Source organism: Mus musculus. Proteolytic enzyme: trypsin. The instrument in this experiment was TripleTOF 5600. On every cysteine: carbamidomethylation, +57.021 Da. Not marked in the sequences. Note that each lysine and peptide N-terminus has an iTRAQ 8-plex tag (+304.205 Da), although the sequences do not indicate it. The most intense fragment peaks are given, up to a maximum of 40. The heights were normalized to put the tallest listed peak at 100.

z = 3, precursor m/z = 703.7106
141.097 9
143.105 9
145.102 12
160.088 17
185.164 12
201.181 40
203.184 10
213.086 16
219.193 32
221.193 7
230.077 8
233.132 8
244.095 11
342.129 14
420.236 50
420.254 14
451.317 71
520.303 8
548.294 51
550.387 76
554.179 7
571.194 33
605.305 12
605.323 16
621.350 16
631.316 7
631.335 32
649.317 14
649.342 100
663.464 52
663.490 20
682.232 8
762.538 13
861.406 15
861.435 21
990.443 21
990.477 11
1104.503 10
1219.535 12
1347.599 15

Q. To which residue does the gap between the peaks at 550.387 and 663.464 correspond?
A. With a residue mass of 113.084, leucine or isoleucine (L/I) matches the gap of 113.077.

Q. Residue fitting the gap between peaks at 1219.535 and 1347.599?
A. That is a gap of 128.064, so it matches glutamine (Q) (residue mass 128.059).

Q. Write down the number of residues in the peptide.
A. Number of residues: 13.

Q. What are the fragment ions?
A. int. PD = 213.086 | int. ND = 230.077 | int. EN = 244.095 | int. PDE = 342.129 | b1 = 420.236 | y1 = 451.317 | a2 = 520.303 | b2 = 548.294 | y2 = 550.387 | int. PDEND = 571.194 | a3 = 621.350 | b3-H2O = 631.335 | b3 = 649.342 | y3 = 663.464 | y4 = 762.538 | b5 = 861.435 | b6 = 990.477 | b7 = 1104.503 | b8 = 1219.535 | b9 = 1347.599

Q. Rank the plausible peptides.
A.
1. DQTPDENDQVIVK | 99%

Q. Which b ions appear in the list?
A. b1, b2, b3, b5, b6, b7, b8 and b9.

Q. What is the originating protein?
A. Insulin-like growth factor 2 mRNA-binding protein 1 (Igf2bp1, O88477), residues 526 to 538.

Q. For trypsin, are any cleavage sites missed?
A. It has none.